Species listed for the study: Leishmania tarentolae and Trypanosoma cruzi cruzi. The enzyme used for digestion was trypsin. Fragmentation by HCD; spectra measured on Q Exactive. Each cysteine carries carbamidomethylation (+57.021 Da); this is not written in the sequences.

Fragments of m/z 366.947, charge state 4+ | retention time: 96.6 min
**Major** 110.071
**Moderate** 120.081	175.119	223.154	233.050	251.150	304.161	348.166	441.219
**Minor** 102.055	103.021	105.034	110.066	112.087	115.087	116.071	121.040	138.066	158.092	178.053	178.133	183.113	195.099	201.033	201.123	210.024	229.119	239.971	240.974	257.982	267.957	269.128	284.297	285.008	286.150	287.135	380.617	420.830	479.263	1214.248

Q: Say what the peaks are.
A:
| m/z | ion |
|---|---|
| 175.12 | y1 |
| 304.16 | y2 |
| 441.22 | y3 |
| 251.15 | b2 |
| 479.26 | b4 |
| 158.09 | y1-NH3 |
| 286.15 | y2-H2O |
| 287.14 | y2-NH3 |
| 348.17 | b3-H2O |
| 223.15 | a2 |
| 201.12 | int(LD-CO) |
| 229.12 | int(LD) |
| 102.06 | Imm-E |
| 110.07 | Imm-H |
| 112.09 | Imm-R-NH3 |
| 120.08 | Imm-F |

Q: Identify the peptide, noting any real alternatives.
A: HLDLLREFHER, probability 99%